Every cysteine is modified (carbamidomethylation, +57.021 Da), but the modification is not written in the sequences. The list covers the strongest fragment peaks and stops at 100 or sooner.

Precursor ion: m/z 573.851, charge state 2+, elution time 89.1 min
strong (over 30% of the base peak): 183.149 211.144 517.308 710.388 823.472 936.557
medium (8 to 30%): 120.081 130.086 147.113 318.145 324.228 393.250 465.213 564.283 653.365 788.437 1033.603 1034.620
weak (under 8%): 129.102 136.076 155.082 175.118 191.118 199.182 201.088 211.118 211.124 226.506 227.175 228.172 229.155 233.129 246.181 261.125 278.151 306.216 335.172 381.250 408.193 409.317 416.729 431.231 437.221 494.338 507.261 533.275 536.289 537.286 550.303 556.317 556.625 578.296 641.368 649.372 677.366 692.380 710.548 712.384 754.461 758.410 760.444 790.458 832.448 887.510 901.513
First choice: IPIIGPYFVK (99%)
PTMs: none
Chemical formula: C59H91N11O12
Cleavages seen: 9 of 9
From protein: Uncharacterized protein (SEPCBS119000_001126, A0ABP0D996)
Location: 72-81
Measured neutral mass: 1145.687 Da
Residues the ladder does not order: none
Identified fragments: 147.11 y1 +K, 246.18 y2 +V, 393.25 y3 +F, 556.32 y4 +Y, 653.37 y5 +P, 710.39 y6 +G, 823.47 y7 +I, 936.56 y8 +I, 1033.60 y9 +P, 517.31 y9(2+), 211.14 b2 +IP, 324.23 b3 +I, 494.34 b5 +IG, 901.51 b8 +PYF, 129.10 y1-H2O, 130.09 y1-NH3, 228.17 y2-H2O, 229.16 y2-NH3, 306.22 b3-H2O, 183.15 a2, 155.08 GP internal, 199.18 II-CO internal, 227.18 II internal, 233.13 PY-CO internal, 261.13 PY internal, 318.15 GPY internal, 381.25 PIIG internal, 408.19 PYF internal, 431.23 IGPY internal, 465.21 GPYF internal, 507.26 PYFV internal, 641.37 PIIGPY internal, 120.08 F immonium, 136.08 Y immonium

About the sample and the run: The sample material stems from Sporothrix sp. The digest was prepared with trypsin. Fragmentation by HCD; spectra measured on Orbitrap Exploris 480.